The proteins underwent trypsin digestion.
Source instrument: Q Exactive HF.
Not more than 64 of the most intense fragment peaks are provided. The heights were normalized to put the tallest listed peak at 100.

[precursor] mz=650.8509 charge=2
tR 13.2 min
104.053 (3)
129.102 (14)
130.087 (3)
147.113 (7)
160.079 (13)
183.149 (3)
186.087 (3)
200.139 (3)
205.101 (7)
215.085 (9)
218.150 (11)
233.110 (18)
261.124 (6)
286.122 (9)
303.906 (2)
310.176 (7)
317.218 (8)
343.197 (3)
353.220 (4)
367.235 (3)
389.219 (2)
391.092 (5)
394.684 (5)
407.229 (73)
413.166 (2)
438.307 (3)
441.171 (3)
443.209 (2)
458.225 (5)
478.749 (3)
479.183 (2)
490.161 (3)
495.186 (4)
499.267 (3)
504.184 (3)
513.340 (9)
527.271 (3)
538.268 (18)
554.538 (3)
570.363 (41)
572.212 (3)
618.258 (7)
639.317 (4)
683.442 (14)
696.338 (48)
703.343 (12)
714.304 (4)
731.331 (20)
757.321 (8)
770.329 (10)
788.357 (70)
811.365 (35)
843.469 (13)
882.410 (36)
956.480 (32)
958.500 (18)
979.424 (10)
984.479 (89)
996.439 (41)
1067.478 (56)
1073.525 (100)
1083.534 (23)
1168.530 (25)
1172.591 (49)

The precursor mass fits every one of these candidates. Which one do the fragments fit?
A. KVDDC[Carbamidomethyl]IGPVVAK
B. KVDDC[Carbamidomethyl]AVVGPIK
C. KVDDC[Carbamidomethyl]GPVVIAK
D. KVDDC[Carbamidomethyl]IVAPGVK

A = KVDDC[Carbamidomethyl]IGPVVAK. Matched b and y fragment ions: 19 for A, 12 for B, 11 for C and 11 for D.

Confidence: high, 99%
Explained peaks: 1073.525: y10; 984.479: b9; 788.357: b7; 1172.591: y11; 570.363: y6; 956.480: a9; 1083.534: b10; 731.331: b6; 958.500: y9; 129.102: y1-18; 683.442: y7; 843.469: y8; 703.343: a6; 218.150: y2; 513.340: y5; 317.218: y3; 618.258: b5; 147.113: y1; 458.225: b4; 391.092: int. DDC[Carbamidomethyl]; 394.684: b7^2; 714.304: b6-17; 200.139: y2-18; 130.087: y1-17; 343.197: b3; 367.235: int. IGPV; 490.161: int. VDDC[Carbamidomethyl]; 443.209: b8^2
Probable second peptide in the scan: MTANADGTMPYK (2+), giving 310.176: y2; 407.229: y3; 538.268: y4; 639.317: y5; 696.338: y6; 811.365: y7; 996.439: y9; 1067.478: y10; 1168.530: y11